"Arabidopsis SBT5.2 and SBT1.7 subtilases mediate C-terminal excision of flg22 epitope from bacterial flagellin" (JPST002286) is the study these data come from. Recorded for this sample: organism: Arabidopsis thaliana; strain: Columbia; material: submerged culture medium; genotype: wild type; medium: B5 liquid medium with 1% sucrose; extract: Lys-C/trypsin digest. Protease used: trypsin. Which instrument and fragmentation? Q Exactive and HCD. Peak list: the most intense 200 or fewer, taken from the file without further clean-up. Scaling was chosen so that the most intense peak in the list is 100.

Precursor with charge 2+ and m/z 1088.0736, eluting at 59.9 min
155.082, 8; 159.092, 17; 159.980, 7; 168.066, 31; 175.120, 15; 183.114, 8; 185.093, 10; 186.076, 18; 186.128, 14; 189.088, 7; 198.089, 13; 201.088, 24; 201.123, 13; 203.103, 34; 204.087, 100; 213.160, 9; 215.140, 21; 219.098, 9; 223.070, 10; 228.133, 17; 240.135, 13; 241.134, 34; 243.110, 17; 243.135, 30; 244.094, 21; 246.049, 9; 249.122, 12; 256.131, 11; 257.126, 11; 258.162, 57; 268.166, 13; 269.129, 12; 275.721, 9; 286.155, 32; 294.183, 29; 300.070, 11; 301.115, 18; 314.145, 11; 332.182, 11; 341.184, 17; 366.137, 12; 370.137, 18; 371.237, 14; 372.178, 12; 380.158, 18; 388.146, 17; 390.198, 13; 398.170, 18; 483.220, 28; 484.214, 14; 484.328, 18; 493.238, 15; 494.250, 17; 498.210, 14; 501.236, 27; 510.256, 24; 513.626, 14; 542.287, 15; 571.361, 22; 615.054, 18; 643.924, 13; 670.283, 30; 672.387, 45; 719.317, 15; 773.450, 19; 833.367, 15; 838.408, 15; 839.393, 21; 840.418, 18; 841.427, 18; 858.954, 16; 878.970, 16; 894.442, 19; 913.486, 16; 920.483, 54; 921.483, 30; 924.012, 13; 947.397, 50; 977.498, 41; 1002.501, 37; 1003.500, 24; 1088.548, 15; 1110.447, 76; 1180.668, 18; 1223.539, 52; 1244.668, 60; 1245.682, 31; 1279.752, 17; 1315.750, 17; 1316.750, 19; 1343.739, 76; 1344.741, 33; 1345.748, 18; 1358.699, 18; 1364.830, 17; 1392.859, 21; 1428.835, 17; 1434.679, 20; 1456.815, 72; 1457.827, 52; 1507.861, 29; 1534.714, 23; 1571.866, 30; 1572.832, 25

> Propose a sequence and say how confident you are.
RITLSTTM[Oxidation]GPGLVIDQGSLEA
Posterior probability: 99%

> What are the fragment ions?
m/z 1343.74: b(13)
m/z 1456.82: b(14)
m/z 1244.67: b(12)
m/z 920.48: b(8)
m/z 1457.83: b(14) isotope
m/z 977.50: b(9)
m/z 1344.74: b(13) isotope
m/z 1245.68: b(12) isotope
m/z 921.48: b(8) isotope
m/z 1571.87: b(15)
m/z 201.09: y(2)-H2O
m/z 571.36: b(5)
m/z 773.45: b(7)
m/z 1345.75: b(13) 2nd isotope
m/z 301.12: int. DQG
m/z 484.33: b(4)
m/z 1180.67: b(12)-CH4SO
m/z 1428.84: a(14)
m/z 388.15: int. DQGS
m/z 878.97: b(17)++
m/z 913.49: b(18)-H2O++
m/z 719.32: y(7)
m/z 371.24: b(3)
m/z 268.17: int. PGL
m/z 332.18: y(3)
m/z 219.10: y(2)
Likely also present: WVQDDYM[Oxidation]IYNYC[Carbamidomethyl]TDFK, 2+, precursor 1088.96. Ions: b(2) 286.16, y(2) 294.18, y(4) 510.26, y(5) 670.28, y(7) 947.40, y(9) 1223.54